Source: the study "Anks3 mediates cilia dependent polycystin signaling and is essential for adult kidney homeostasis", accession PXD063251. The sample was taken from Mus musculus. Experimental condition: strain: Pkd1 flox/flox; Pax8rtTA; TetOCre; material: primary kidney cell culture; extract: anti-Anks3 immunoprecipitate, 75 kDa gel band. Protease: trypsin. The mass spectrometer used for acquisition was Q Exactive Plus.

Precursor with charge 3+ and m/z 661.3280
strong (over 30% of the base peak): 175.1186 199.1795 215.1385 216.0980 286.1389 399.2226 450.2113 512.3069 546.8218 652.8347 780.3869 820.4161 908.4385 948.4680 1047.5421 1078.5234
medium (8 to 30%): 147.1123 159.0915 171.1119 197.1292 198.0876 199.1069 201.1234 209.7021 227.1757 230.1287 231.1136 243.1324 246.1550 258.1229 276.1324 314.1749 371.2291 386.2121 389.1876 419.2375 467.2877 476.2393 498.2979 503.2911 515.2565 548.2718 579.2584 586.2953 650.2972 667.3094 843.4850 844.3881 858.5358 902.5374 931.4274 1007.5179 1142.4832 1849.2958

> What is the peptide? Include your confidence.
#1 LGDLLISQFSGSNAEQM[+15.9949]R (99%)

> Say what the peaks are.
171.1119 → b2
175.1186 → y1
286.1389 → b3
371.2291 → a4
386.2121 → y3-CH4SO
399.2226 → b4
450.2113 → y3
512.3069 → b5
515.2565 → y4-CH4SO
579.2584 → y4
586.2953 → y5-CH4SO
650.2972 → y5
844.3881 → y8-CH4SO
1142.4832 → y10

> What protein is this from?
Rho guanine nucleotide exchange factor 2 (Arhgef2, Q60875), residues 319 to 336.

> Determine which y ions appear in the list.
y1, y3, y4, y5 and y10.